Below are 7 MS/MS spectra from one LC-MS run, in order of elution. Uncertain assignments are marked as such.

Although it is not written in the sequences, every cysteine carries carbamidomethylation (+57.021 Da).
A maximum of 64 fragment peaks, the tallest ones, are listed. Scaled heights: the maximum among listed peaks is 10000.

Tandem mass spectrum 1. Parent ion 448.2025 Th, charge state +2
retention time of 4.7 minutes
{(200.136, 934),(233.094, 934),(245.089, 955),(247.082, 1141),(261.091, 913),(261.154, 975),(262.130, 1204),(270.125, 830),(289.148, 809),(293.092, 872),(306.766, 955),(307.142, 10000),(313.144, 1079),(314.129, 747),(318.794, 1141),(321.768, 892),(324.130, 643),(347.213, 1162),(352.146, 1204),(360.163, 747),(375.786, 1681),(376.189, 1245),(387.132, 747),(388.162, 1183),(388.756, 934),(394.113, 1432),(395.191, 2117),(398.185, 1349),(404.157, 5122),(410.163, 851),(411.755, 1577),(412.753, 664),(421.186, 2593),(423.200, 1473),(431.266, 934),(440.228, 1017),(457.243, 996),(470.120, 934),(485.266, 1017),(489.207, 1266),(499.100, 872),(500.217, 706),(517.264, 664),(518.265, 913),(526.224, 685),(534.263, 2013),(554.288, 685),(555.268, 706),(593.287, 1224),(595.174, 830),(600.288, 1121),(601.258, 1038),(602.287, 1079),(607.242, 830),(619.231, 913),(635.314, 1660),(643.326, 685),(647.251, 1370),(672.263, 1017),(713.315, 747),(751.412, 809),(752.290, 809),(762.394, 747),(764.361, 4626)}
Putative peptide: METLNCK [85%]
Precursor error: -3.9 ppm; Share of listed intensity explained: 36%
Fragment assignments:
y2 307.142
y3 421.186
y4 534.263
y5 635.314
y6 764.361
b2 261.091
y3-NH3 404.157
a2 233.094
internal-LNC 388.162
internal-TLNC 489.207

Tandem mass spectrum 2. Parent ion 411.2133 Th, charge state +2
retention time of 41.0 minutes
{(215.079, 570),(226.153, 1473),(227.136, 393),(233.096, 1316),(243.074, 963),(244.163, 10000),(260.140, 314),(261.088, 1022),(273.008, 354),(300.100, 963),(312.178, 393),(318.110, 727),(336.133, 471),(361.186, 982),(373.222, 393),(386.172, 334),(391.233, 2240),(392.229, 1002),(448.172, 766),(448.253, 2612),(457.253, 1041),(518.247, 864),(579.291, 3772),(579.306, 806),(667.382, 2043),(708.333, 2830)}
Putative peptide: LEMGFPK [95%]
Precursor error: -4.0 ppm; Share of listed intensity explained: 73%
Fragment assignments:
y2 244.163
y3 391.233
y4 448.253
y5 579.291
y6 708.333
y2-H2O 226.153
y2-NH3 227.136
y3-H2O 373.222
internal-EM-CO 233.096
internal-EM 261.088
internal-EMG-H2O 300.100
internal-EMG 318.110
internal-MGF 336.133

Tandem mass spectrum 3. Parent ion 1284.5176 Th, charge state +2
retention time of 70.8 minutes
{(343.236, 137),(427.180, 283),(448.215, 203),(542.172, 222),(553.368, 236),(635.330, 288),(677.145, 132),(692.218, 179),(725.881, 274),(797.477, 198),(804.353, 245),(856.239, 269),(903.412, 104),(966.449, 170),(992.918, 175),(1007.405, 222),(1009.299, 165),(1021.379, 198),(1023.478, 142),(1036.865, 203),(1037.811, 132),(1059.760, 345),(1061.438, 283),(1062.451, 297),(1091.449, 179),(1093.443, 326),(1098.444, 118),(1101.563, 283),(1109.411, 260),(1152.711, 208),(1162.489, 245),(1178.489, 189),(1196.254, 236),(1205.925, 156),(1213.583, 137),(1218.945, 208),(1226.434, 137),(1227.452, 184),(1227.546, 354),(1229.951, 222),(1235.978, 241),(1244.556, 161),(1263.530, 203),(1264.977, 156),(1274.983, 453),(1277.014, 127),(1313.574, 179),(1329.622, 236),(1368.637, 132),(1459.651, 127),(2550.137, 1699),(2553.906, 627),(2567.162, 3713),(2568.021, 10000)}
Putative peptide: DQGSCGSCWAFSTTGAMEGQQFR [60%]
Fragment assignments:
y5 635.330
y8 966.449
y9 1023.478
y13 1459.651
b7 692.218

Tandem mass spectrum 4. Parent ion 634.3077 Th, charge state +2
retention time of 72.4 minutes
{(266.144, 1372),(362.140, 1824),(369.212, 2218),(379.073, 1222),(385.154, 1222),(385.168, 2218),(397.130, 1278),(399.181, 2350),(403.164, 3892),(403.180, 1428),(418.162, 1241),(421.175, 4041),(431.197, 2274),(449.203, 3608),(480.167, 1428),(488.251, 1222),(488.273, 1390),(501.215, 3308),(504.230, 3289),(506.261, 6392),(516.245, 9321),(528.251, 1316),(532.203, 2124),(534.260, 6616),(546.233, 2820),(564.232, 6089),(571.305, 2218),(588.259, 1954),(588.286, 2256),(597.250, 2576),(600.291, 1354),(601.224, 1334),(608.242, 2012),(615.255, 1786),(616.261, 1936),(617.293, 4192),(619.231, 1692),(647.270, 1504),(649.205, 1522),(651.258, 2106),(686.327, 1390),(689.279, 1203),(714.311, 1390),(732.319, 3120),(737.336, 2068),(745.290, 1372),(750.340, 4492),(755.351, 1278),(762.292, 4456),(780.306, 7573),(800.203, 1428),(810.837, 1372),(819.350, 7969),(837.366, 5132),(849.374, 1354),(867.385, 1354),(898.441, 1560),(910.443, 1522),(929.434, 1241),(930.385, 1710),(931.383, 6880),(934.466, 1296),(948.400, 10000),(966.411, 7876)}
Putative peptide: SVM(+15.99)SLTDSELGL [90%]
Precursor error: -0.4 ppm; Share of listed intensity explained: 44%
Fragment assignments:
y9 934.466
b4 421.175
b5 534.260
b7 750.340
b8 837.366
b9 966.411
b4-H2O 403.164
b5-H2O 516.245
b6-CH4SO 571.305
b6-H2O 617.293
b7-H2O 732.319
b8-H2O 819.350
b9-H2O 948.400
a5 506.261
internal-M(+15.99)SLT 449.203

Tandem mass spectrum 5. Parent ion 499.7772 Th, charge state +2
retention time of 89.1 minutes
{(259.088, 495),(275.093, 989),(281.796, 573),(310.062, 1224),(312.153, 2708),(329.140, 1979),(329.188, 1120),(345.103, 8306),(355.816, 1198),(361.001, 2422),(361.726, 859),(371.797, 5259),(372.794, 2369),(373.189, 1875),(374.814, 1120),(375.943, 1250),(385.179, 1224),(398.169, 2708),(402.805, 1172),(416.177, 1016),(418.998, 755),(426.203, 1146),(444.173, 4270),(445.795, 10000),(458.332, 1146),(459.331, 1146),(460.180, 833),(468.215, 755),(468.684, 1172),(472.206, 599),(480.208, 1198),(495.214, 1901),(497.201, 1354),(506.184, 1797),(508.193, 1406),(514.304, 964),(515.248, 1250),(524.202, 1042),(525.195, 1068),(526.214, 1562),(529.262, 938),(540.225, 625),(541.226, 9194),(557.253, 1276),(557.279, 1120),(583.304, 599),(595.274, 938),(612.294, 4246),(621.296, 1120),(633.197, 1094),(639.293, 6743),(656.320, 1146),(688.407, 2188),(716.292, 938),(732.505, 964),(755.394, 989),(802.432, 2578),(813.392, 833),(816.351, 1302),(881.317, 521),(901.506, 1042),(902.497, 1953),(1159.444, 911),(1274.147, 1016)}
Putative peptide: none found

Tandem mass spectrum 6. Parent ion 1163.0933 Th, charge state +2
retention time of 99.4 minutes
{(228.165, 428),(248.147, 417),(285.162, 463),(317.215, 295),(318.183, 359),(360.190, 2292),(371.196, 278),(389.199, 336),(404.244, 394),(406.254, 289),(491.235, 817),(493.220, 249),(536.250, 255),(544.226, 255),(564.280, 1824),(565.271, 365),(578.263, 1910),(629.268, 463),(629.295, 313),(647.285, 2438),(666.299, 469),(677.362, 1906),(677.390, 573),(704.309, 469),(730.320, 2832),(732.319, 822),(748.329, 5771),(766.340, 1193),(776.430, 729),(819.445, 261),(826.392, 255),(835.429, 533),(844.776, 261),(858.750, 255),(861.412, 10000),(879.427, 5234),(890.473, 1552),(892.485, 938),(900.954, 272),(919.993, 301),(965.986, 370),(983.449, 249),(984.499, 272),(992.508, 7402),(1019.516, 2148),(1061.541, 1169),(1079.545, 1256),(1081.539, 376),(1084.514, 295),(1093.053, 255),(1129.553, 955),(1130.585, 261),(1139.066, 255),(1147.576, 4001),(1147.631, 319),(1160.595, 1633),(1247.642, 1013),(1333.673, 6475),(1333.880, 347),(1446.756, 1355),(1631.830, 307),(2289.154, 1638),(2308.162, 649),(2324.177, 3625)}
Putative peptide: unidentified
Part of the spectrum fits: VFAM(+15.99)ANPFIVISEDVLCSAVK [z=2] - b3 318.183, b5 536.250, y5 564.280, y6 677.362, y7 776.430

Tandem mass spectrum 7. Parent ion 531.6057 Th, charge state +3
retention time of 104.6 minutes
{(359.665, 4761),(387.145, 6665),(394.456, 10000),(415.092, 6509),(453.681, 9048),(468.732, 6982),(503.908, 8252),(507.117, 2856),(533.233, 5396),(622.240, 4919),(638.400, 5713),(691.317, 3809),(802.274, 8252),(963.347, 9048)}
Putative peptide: unidentified

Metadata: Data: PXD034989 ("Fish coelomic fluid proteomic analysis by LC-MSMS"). Protease used: trypsin. Which instrument? timsTOF Pro.